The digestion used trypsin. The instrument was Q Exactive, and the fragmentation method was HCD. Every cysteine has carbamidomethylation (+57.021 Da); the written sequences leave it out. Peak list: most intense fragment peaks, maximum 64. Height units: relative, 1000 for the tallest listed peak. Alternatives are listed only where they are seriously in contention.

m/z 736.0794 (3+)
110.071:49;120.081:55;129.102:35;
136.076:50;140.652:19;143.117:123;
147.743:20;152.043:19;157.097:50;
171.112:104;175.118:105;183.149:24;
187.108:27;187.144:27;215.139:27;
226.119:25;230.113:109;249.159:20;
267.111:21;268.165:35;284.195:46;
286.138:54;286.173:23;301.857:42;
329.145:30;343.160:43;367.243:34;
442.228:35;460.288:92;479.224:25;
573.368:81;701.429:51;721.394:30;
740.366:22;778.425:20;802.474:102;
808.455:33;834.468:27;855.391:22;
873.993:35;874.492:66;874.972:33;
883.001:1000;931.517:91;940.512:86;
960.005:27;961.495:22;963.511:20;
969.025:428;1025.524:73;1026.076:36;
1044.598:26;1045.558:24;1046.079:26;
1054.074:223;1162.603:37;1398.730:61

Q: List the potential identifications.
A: VGIGDPLRPQEIETQLTALR (prob. 99%)

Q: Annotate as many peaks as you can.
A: 129.10 (a2); 143.12 (int. GI-CO); 157.10 (b2); 171.11 (int. GI); 175.12 (y1); 187.14 (int. LT-CO); 215.14 (int. LT); 226.12 (int. PQ); 230.11 (int. TQ); 268.17 (int. LTA-H2O); 286.14 (int. IGD); 286.17 (int. LTA); 343.16 (int. GIGD); 367.24 (int. PLR); 442.23 (b5); 460.29 (y4); 573.37 (y5); 701.43 (y6); 721.39 (int. PLRPQE); 802.47 (y7); 808.46 (b8); 834.47 (y14(2+)); 873.99 (y15-H2O(2+)); 874.49 (y15-NH3(2+)); 883.00 (y15(2+)); 931.52 (y8); 940.51 (y16(2+)); 960.01 (b18(2+)); 969.03 (y17(2+)); 1044.60 (y9); 1045.56 (y19-NH3(2+)); 1054.07 (y19(2+)); 1162.60 (b11)